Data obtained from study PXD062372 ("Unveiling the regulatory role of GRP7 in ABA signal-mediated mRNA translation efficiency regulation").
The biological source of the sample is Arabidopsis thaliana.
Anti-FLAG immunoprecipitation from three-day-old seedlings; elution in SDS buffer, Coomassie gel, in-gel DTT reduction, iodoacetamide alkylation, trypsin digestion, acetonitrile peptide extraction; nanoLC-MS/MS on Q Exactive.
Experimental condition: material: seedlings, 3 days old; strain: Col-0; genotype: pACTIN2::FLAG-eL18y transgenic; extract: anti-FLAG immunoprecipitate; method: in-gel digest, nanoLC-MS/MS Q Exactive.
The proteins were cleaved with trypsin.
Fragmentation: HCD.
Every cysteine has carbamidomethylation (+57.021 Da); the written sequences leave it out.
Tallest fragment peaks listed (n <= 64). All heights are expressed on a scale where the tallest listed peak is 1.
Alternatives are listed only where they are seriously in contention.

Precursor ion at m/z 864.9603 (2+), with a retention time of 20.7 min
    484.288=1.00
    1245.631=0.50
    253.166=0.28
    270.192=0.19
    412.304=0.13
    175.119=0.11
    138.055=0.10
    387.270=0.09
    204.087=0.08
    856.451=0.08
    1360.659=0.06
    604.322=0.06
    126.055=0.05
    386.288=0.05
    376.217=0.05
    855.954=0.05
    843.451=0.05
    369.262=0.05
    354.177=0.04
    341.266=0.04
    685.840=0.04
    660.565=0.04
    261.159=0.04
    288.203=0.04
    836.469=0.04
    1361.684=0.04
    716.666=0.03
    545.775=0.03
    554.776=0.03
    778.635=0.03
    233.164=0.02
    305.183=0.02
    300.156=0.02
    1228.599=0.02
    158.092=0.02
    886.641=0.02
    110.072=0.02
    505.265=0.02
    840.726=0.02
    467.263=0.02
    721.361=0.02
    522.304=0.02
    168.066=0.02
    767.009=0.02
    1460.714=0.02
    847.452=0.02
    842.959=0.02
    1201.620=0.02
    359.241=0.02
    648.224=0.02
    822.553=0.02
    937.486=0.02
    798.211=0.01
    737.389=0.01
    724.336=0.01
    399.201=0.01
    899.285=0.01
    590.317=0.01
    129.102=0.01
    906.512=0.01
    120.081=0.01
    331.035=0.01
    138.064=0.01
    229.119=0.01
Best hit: IRVN(deam)GGGHTSQVYAIR [99%]
Molecular formula: C74H121N25O23 | Share of listed intensity explained: 67% | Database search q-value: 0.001 | Order taken from the database: I1-R2, G5-T9, S10-Q11
Peak labels: 484.288 b4 | 1245.631 y12 | 253.166 b2-17 | 270.192 b2 | 175.119 y1 | 856.451 p-17^2 | 1360.659 y13 | 855.954 p-18^2 | 369.262 b3 | 341.266 a3 | 685.840 b13^2 | 288.203 y2 | 836.469 y7 | 545.775 b11-18^2 | 554.776 b11^2 | 1228.599 y12-17 | 158.092 y1-17 | 110.072 Imm-H | 467.263 b4-17 | 721.361 b14^2 | 522.304 y4 | 359.241 y3